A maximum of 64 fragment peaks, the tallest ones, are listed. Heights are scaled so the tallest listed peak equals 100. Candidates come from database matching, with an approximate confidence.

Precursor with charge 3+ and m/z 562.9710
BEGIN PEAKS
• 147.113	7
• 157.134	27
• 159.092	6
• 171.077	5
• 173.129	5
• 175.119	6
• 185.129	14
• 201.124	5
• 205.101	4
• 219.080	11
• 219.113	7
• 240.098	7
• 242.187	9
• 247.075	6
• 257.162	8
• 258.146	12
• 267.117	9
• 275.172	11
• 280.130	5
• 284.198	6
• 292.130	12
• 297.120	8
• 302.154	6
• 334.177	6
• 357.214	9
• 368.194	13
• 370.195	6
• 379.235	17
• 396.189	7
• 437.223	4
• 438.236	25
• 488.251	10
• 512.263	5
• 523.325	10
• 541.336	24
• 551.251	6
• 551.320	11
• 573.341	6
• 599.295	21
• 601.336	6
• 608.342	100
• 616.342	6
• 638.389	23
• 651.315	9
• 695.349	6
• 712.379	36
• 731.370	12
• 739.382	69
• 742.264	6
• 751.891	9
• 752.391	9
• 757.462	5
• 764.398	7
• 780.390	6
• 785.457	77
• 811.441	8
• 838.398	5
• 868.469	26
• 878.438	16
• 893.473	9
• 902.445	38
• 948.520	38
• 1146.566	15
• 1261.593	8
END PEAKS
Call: ALLKDPFYMGLYQK
Probability correct: 99%
Error: +3.6 ppm | Explained intensity: 65% | Bond coverage: 12 of 13 | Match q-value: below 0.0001 | Protein match: Malic enzyme (Me2, A0A9J7FCB0) | Residues: 293-306 | Precursor neutral mass: 1685.891 Da
What each peak is: 608.34 (y5), 785.46 (b7), 739.38 (y6), 902.45 (y7), 948.52 (b8), 157.13 (a2), 438.24 (y3), 541.34 (b5), 638.39 (b6), 1146.57 (y9), 185.13 (b2), 258.15 (y2-17), 292.13 (int YQ), 275.17 (y2), 551.32 (y4), 488.25 (int KDPF), 523.33 (b5-18), 357.21 (int LKD), 752.39 (y12^2 iso1), 751.89 (y12^2), 242.19 (int LK), 1261.59 (y10), 257.16 (y2-18), 147.11 (y1), 370.20 (y6^2), 334.18 (int GLY), 695.35 (y11^2), 302.15 (int MGL), 757.46 (a7)

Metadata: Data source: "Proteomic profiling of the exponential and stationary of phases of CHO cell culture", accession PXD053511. The biological material was derived from Cricetulus griseus. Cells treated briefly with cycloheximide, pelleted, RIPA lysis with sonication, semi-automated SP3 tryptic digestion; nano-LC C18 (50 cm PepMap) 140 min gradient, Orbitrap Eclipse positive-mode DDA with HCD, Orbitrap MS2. Conditions of this sample: strain: CHO-K1GS (non-antibody producing); material: cell pellet; medium: CD FortiCHO with 4 mM L-glutamine; treatment: cycloheximide before harvest; dose: 100 µg/ml for 5 min; time: 96 h (exponential phase). Proteins were cut into peptides with trypsin. Fragmentation was carried out by HCD, with Orbitrap Eclipse as the instrument.